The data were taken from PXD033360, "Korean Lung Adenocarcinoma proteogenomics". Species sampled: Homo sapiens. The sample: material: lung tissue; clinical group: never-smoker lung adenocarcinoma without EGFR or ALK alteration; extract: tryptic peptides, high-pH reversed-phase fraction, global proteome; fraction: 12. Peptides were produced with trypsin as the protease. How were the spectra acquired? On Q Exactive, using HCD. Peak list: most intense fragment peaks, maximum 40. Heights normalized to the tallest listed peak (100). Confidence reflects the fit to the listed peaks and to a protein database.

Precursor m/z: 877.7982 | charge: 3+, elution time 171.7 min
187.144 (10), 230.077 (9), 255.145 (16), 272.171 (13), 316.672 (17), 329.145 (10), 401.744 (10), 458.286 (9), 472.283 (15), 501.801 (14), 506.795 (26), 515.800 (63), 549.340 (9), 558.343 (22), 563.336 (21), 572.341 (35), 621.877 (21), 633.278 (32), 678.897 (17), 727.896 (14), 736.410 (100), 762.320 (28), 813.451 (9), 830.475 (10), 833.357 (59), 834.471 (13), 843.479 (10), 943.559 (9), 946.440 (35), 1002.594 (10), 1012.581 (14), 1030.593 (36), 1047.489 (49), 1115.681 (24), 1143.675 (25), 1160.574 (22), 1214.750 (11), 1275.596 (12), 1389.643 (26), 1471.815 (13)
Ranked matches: {"(tmt)-MRDVVLSIVNDLTIAESNC(cam)PR": 0.99}
Modifications: a TMT 6/10/11-plex tag on the N-terminus and carbamidomethylation on C19
Calculated mass: 2630.3723 Da
Mass error: +0.2 ppm
Intensity explained: 91%
Bonds covered: 14 of 20
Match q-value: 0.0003
Protein match: Collagen alpha-3(VI) chain (COL6A3, P12111)
Position in protein: 2421-2441
Protein's organism: Homo sapiens
Neutral mass: 2630.373 Da
Order not fixed by the main ion series: M1-D3, S17-C19, P20-R21
Assignments: 272.171 [y2 +PR]; 633.278 [y5 +SNC(cam)]; 762.320 [y6 +E]; 833.357 [y7 +A]; 946.440 [y8 +I]; 1047.489 [y9 +T]; 1160.574 [y10 +L]; 1275.596 [y11 +D]; 1389.643 [y12 +N]; 316.672 [b3(2+) +(tmt)-MRD]; 830.475 [b5 +VV]; 943.559 [b6 +L]; 472.283 [b6(2+)]; 1030.593 [b7 +S]; 515.800 [b7(2+)]; 1143.675 [b8 +I]; 572.341 [b8(2+)]; 621.877 [b9(2+) +V]; 678.897 [b10(2+) +N]; 1471.815 [b11 +D]; 736.410 [b11(2+)]; 843.479 [b13(2+) +LT]; 255.145 [y2-NH3]; 813.451 [b5-NH3]; 1012.581 [b7-H2O]; 506.795 [b7-H2O(2+)]; 563.336 [b8-H2O(2+)]; 727.896 [b11-NH3(2+)]; 834.471 [b13-H2O(2+)]; 1002.594 [a7]; 1115.681 [a8]; 230.077 [int ND]; 329.145 [int VND]